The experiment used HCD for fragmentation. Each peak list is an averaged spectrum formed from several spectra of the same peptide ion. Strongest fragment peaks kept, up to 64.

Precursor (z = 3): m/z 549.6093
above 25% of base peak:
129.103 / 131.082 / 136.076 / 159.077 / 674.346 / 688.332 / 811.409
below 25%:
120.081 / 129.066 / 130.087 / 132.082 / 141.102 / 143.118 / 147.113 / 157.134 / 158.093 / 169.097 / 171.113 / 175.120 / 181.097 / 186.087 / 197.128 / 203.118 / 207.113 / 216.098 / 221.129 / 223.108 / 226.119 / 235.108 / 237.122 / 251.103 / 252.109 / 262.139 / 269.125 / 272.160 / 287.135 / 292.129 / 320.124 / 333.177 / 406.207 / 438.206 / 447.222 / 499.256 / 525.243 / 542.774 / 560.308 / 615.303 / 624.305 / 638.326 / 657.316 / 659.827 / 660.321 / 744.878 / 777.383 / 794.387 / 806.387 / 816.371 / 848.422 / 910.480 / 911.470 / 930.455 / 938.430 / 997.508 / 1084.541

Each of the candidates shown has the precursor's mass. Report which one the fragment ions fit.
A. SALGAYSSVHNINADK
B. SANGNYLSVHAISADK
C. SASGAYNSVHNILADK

Choose A, SALGAYSSVHNINADK.

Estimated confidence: secure
What each peak is: 129.066 internal GA | 129.103 y1-H2O | 130.087 y1-NH3 | 131.082 a2 | 136.076 Imm-Y | 143.118 internal LG-CO | 147.113 y1 | 158.093 internal NA-CO | 159.077 b2 | 171.113 internal LG | 186.087 internal NA | 207.113 internal AY-CO | 223.108 internal YS-CO | 235.108 internal AY | 251.103 internal YS | 252.109 internal HN | 262.139 y2 | 272.160 b3 | 292.129 internal GAY | 333.177 y3 | 406.207 y7++ | 438.206 internal SVHN | 447.222 y4 | 499.256 y9++ | 542.774 y10++ | 560.308 y5 | 615.303 y11-H2O++ | 624.305 y11++ | 657.316 y6-NH3 | 659.827 y12++ | 660.321 y12++ 13C | 674.346 y6 | 688.332 y13++ | 744.878 y14++ | 794.387 y7-NH3 | 811.409 y7 | 910.480 y8 | 911.470 y8 13C | 997.508 y9 | 1084.541 y10